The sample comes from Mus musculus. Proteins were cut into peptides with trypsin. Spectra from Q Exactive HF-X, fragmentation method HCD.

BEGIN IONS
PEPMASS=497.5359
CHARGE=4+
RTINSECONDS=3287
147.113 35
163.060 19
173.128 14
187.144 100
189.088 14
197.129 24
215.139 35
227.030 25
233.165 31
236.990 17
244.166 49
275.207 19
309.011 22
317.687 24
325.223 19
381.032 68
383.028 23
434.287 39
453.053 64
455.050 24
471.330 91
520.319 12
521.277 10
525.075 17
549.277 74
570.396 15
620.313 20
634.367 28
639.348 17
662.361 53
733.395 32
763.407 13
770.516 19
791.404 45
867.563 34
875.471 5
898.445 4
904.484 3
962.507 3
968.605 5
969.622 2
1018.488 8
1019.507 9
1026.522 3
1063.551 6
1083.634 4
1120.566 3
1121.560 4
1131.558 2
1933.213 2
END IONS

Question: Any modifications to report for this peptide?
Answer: The answer is no.

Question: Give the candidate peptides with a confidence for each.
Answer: FRSTGLELDTPSLVPVKK
Match confidence: 99%

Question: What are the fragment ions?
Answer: 147.113 [y1]; 275.207 [y2]; 325.223 [internal-PVK]; 434.287 [y8++]; 471.330 [y4]; 549.277 [b5]; 570.396 [y5]; 634.367 [a6]; 662.361 [b6]; 763.407 [a7]; 770.516 [y7]; 791.404 [b7]; 867.563 [y8]; 904.484 [b8]; 968.605 [y9]; 1019.507 [b9]; 1083.634 [y10]; 1120.566 [b10]; 1121.560 [b10 iso1]

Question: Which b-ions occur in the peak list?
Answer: b5, b6, b7, b8, b9 and b10.

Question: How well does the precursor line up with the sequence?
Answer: Since the calculated m/z is 497.5360, the error works out to -0.2 ppm.

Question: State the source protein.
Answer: Serine/threonine-protein phosphatase 1 regulatory subunit 10 (Ppp1r10, Q80W00), residues 208 to 225.

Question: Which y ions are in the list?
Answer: y1, y2, y4, y5, y7, y8, y9 and y10.